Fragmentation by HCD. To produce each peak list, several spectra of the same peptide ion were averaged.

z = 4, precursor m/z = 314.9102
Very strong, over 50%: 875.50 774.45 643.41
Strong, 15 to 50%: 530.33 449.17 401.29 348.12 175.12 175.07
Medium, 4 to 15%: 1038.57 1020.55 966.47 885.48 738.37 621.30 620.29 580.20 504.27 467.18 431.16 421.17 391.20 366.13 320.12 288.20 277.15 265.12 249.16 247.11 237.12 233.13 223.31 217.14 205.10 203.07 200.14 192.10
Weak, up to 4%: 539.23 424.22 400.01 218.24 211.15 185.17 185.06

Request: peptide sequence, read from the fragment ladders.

The neutral mass is 1255.612 Da for the 4+ precursor at m/z 314.9102.

From the C-terminus, the y series, with water plus one proton (19.018) as its origin:
y1 175.12: +156.10 = R
y2 288.20: +113.08 = L/I
y3 401.29: +113.09 = L/I
y4 530.33: +129.04 = E
y5 643.41: +113.08 = L/I
Difference between MH+ and the last y ion: 613.21 = a stretch that the mass alone does not identify

b series | from N-terminus | start H+ (1.007):
b2 203.07: +202.06 = a gap that could be A + M, or C + V, or D + S
b3 366.13: +163.06 = Y
b4 467.18: +101.05 = T

b 467.18 plus y 643.41 differs from the neutral mass plus two protons by 147.04 = M(+15.99)

Partial sequence: <202.06>YTM(+15.99)LELLR. Mass does not tell L from I, so L stands for either.

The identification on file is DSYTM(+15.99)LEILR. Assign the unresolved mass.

202.06 = DS (calculated 202.059)
The peptide's calculated mass is 1255.612 Da.

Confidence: 99%
Peak annotations: a2+ (175.07); y1+ (175.12); b2-H2O+ (185.06); b2+ (203.07); int. YT-CO (237.12); int. YT-H2O (247.11); int. YT (265.12); y2+ (288.20); b3-H2O+ (348.12); b3+ (366.13); y3+ (401.29); b4-H2O+ (449.17); b4+ (467.18); y4+ (530.33); y5+ (643.41)